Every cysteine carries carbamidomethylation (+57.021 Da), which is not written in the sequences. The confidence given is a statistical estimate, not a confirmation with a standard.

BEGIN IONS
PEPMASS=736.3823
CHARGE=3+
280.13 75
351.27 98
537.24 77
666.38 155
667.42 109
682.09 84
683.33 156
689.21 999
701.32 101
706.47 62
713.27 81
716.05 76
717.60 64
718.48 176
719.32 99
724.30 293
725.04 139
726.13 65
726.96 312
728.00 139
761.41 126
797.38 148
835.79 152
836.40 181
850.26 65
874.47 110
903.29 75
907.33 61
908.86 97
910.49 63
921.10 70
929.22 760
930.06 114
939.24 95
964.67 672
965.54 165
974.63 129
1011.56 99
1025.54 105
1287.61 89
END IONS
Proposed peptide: AAHAWSIIQSMHLTEAEALK
Estimated confidence: 0.90
Chemical formula: C98H155N27O29S
Monoisotopic mass: 2206.1205 Da
Precursor error: +2.1 ppm
Matched intensity: 61%
Backbone bonds with an ion: 9 of 19
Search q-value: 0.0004
Protein match: Acyl-coenzyme A oxidase (KP509_03G028100, A0A8T2V624)
Protein positions: 68-87
Protein's organism: Ceratopteris richardii
Neutral mass: 2206.125 Da
Order taken from the database: S6-I8, Q9-M11, H12-L13, T14-E17, L19-K20
Identified fragments:
| m/z | ion |
|---|---|
| 689.21 | y18+++ |
| 929.22 | y16++ |
| 964.67 | y17++ |
| 726.96 | y13-H2O++ |
| 724.30 | b13++ |
| 836.40 | y15++ |
| 974.63 | b18++ |
| 761.41 | y7 |
| 874.47 | y8 or b16++ |
| 1011.56 | y9 |
| 351.27 | b4 |
| 939.24 | b17++ |
| 537.24 | b5 |
| 280.13 | b3 |
| 850.26 | b8 |

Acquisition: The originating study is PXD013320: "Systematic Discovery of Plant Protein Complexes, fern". Source organism: Ceratopteris richardii. The sample: run type: fraction series; material: frond extract; extract: native extract, size exclusion chromatography. The proteins had been digested by trypsin. Instrument: Orbitrap Fusion. Fragment masses are of low resolution, good to about 0.5 m/z.